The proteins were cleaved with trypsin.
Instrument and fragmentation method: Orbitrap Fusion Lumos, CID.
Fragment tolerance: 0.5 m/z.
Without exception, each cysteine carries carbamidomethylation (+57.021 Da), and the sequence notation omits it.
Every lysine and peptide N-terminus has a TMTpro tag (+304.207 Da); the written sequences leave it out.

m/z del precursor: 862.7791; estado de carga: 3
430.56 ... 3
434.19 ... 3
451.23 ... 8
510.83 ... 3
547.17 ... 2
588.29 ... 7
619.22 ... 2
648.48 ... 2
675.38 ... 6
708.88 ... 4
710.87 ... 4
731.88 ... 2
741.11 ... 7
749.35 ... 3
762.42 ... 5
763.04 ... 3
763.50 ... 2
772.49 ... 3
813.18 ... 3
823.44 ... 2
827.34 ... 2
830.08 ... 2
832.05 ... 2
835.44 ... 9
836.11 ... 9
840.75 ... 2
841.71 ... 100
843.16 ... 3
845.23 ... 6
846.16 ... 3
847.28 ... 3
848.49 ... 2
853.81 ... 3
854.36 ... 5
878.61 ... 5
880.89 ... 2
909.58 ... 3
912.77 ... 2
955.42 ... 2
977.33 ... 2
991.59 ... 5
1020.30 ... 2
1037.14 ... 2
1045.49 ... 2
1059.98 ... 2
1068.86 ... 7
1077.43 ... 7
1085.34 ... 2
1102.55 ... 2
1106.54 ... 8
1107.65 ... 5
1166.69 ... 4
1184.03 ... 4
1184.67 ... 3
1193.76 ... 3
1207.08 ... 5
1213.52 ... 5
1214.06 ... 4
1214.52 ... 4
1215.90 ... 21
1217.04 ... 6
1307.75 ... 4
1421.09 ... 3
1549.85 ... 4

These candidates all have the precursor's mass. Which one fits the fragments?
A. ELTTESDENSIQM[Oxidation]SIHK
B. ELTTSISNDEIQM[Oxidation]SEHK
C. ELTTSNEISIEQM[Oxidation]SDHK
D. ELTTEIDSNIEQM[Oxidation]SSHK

D. A count of matched b and y ions gives 10 for A, 10 for B, 11 for C and 22 for D.

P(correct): 0.99
Peak identities: 434.19: b1 | 451.23: y1 | 547.17: b2 | 648.48: b3 | 675.38: y3 | 710.87: b10++ | 741.11: y10++ | 749.35: b4 | 762.42: y4 | 878.61: b5 | 909.58: y5 | 991.59: b6 | 1106.54: b7 | 1107.65: b7 isotope | 1166.69: y7 | 1193.76: b8 | 1307.75: b9 | 1549.85: b11